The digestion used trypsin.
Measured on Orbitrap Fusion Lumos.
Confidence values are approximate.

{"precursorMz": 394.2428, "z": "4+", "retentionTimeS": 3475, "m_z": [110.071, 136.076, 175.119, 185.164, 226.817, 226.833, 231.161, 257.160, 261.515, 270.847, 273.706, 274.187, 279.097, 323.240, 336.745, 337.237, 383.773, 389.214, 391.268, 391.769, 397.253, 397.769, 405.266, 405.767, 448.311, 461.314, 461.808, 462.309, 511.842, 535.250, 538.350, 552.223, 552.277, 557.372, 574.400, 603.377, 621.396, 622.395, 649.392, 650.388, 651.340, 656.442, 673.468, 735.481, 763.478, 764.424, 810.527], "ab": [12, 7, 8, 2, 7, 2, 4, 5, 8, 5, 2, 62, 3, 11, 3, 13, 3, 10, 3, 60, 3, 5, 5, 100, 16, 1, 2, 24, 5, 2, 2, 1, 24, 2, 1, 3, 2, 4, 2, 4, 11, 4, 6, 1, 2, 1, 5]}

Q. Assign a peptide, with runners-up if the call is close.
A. {"(+304.21)-RLVHLVYDVR": 0.99}

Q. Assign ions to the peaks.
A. 110.071 immonium H, 136.076 immonium Y, 175.119 y1, 231.161 b1++, 257.160 y2-NH3, 270.847 b4+++, 274.187 y2, 279.097 internal YD, 337.237 b3++, 389.214 y3, 397.253 b4-NH3++, 405.767 b4++, 461.314 b1, 462.309 b5++, 511.842 b6++, 535.250 y4-NH3, 552.277 y4, 557.372 b2-NH3, 574.400 b2, 651.340 y5, 656.442 b3-NH3, 673.468 b3, 764.424 y6, 810.527 b4